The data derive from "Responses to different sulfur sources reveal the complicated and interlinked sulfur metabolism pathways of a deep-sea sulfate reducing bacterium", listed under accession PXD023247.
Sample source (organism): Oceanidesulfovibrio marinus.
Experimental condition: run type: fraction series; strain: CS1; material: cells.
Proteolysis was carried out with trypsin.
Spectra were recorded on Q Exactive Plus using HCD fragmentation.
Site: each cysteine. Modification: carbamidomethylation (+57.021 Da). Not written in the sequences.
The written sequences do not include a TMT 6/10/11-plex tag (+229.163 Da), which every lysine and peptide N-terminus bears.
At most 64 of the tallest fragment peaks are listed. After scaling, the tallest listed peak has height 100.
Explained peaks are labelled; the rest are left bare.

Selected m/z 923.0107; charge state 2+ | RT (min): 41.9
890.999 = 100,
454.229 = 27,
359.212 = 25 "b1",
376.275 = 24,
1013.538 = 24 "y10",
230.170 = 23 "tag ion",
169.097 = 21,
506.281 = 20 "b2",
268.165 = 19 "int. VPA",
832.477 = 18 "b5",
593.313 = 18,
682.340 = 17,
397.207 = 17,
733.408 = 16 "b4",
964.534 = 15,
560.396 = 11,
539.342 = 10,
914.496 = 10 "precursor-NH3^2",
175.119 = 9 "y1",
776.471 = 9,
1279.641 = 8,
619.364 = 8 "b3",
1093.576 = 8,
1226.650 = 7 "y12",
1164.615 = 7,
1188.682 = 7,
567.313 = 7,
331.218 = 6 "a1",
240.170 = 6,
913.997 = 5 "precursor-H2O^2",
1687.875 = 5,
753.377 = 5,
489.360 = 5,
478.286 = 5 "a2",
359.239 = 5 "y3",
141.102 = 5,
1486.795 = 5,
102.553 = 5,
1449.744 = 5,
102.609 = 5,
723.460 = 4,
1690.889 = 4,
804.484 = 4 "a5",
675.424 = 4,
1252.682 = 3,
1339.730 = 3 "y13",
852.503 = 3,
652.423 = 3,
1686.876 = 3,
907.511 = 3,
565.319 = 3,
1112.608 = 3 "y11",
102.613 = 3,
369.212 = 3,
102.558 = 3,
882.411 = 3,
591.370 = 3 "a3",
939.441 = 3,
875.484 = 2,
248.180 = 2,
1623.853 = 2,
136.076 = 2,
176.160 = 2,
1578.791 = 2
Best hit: EFINVPANATAEALR, 0.99
Mass error: +4.0 ppm | Explained intensity: 34% | Measured neutral mass: 1844.007 Da | Stretches of unproven order: P6-E12, A13-L14
Likely interfering peptide: EFSPGM(ox)VEAIYK (2+, m/z 923.00): y1 376.275, y2 539.342, b3 593.313, y3 652.423, y4 723.460, y5 852.503, y9 1252.682